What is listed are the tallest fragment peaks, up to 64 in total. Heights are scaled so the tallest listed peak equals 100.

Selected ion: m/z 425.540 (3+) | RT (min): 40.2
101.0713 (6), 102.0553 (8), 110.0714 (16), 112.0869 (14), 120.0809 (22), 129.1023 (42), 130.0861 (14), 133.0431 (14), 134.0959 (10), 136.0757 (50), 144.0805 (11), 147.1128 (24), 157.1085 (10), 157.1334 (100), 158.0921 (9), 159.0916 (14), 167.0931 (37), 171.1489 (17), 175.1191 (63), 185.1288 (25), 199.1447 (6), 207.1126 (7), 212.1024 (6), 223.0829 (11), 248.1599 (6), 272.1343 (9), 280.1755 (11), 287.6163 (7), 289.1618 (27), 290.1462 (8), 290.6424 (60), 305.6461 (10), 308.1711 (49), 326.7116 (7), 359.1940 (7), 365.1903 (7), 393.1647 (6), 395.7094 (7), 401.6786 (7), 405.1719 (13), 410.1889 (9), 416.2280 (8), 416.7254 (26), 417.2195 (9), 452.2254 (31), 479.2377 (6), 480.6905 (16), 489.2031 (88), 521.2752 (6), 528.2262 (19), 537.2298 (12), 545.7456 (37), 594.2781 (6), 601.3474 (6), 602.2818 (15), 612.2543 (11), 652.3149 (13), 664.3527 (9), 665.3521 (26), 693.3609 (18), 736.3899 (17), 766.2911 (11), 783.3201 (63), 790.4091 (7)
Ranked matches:
* ALLH(+57.02)GNC(+57.02)YNR - 75%
Measured neutral mass: 1273.598 Da
Peaks accounted for:
m/z 175.1191: y1
m/z 289.1618: y2
m/z 452.2254: y3
m/z 612.2543: y4
m/z 783.3201: y6
m/z 489.2031: y7^2+
m/z 545.7456: y8^2+
m/z 602.2818: y9^2+
m/z 185.1288: b2
m/z 157.1085: y1-H2O
m/z 158.0921: y1-NH3
m/z 272.1343: y2-NH3
m/z 766.2911: y6-NH3
m/z 480.6905: y7-NH3^2+
m/z 537.2298: y8-NH3^2+
m/z 157.1334: a2
m/z 280.1755: int. LH(+57.02)-CO
m/z 308.1711: int. LH(+57.02)
m/z 365.1903: int. LH(+57.02)G
m/z 479.2377: int. LH(+57.02)GN
m/z 110.0714: H immonium
m/z 112.0869: R-NH3 immonium
m/z 133.0431: C(cam) immonium
m/z 136.0757: Y immonium

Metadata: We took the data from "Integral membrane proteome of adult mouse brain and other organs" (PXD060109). Organism(s): Mus musculus. Sample details: genotype: wild type; material: heart; extract: integral membrane fraction (carbonate-extracted); time: adult. The protease used was trypsin.